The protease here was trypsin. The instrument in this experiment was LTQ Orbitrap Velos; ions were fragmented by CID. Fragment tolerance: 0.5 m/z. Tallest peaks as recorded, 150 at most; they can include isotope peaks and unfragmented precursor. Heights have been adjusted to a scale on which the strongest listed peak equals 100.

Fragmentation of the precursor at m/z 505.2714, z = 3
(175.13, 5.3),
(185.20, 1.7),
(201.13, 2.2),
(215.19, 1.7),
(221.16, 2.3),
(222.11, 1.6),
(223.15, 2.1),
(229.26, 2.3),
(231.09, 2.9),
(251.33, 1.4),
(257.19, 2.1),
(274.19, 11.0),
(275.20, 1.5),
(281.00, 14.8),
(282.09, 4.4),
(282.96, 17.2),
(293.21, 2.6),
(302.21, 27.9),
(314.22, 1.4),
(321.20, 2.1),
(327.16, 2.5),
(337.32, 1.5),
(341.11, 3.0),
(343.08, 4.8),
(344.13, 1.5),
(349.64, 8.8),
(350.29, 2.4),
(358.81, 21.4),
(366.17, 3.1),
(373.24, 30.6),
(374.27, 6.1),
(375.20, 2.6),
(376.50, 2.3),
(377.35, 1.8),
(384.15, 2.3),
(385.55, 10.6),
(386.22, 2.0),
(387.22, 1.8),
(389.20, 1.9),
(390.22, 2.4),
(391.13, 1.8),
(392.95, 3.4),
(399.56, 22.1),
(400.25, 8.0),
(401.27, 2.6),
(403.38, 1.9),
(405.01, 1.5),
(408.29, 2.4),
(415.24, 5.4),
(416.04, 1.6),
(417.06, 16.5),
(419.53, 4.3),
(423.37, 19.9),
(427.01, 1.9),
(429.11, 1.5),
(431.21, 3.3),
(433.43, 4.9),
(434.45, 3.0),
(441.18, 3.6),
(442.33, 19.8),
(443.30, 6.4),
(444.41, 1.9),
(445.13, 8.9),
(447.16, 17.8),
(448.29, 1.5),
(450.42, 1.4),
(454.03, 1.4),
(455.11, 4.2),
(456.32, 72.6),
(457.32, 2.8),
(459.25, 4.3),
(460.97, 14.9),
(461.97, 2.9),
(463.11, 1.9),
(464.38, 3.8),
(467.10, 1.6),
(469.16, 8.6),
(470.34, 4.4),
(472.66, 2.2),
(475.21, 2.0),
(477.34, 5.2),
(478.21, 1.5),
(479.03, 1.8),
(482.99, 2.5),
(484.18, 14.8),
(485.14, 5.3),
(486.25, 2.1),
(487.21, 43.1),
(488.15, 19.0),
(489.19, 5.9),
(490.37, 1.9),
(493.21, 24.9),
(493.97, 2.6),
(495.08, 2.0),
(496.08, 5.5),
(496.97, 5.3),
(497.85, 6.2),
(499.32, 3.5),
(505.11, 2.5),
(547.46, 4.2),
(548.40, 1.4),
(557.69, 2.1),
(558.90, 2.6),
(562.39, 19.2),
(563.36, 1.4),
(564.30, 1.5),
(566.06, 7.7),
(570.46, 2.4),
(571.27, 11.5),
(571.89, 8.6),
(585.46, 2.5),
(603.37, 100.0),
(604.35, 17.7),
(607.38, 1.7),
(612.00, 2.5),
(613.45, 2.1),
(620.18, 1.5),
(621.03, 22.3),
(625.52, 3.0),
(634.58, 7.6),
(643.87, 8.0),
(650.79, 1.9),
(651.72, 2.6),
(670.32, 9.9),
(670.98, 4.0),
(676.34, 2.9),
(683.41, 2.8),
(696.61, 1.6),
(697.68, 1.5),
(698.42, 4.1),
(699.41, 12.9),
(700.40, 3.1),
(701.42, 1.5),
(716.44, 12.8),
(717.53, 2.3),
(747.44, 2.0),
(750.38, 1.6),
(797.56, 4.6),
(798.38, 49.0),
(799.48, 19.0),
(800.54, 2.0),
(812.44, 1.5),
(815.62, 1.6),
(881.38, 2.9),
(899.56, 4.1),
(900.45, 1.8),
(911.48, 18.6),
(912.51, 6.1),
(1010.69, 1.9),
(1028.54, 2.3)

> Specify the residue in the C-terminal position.
Arginine (R).

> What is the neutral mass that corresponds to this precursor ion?
1512.792 Da, which is the difference m/z − 1.00728 multiplied by 3.

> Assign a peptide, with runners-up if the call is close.
DLHGFEVITEVVR
How sure: confident

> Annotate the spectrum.
603.37 y5, 456.32 b8^2, 798.38 b7, 373.24 y3, 302.21 y5^2, 621.03 b11^2, 358.81 y6^2, 562.39 b10-H2O^2, 799.48 b7 M+1, 911.48 b8, 604.35 y5 M+1, 699.41 b6 or y6-NH3, 716.44 y6, 571.27 b10^2, 274.19 y2, 670.32 b12^2, 912.51 b8 M+1, 374.27 y3 M+1, 175.13 y1, 366.17 b3, 408.29 y7^2, 717.53 y6 M+1, 201.13 a2, 257.19 y2-NH3